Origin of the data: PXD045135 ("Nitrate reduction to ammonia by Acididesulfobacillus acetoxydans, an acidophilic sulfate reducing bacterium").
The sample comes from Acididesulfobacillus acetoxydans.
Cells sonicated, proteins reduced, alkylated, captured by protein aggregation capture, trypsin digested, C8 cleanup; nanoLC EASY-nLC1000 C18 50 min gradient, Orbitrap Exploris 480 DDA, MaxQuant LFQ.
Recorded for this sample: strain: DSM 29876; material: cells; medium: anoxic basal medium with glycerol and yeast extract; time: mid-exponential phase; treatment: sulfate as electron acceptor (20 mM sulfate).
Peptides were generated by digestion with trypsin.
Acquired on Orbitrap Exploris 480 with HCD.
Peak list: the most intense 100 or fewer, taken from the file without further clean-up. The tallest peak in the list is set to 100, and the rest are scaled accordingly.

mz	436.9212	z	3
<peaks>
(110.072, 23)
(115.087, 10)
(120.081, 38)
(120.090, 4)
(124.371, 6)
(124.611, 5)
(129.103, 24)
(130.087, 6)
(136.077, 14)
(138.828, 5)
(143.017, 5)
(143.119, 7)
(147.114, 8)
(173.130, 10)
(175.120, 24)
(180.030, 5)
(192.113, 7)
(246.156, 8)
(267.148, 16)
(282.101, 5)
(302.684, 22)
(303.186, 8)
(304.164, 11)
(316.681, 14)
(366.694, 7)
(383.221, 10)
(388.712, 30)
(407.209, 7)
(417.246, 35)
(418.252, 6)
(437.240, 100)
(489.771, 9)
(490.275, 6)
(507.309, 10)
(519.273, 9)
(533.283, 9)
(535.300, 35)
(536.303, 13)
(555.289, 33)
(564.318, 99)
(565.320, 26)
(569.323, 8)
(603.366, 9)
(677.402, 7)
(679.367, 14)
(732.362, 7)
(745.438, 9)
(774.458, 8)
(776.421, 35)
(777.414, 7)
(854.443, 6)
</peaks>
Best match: GIAHGVPIFIER - near certain
Chemical formula: C61H97N17O15; Mass error: +5.2 ppm; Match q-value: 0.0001; Observed mass: 1307.742 Da; Stretches of unproven order: G1-V6
Matched peaks: {"110.072": "imm. H", "120.081": "imm. F", "143.119": "a2", "175.120": "y1", "304.164": "y2", "316.681": "b7++", "417.246": "y3", "418.252": "y3 isotope", "507.309": "a6", "535.300": "b6", "536.303": "b6 isotope", "564.318": "y4", "565.320": "y4 isotope", "677.402": "y5", "745.438": "b8", "774.458": "y6"}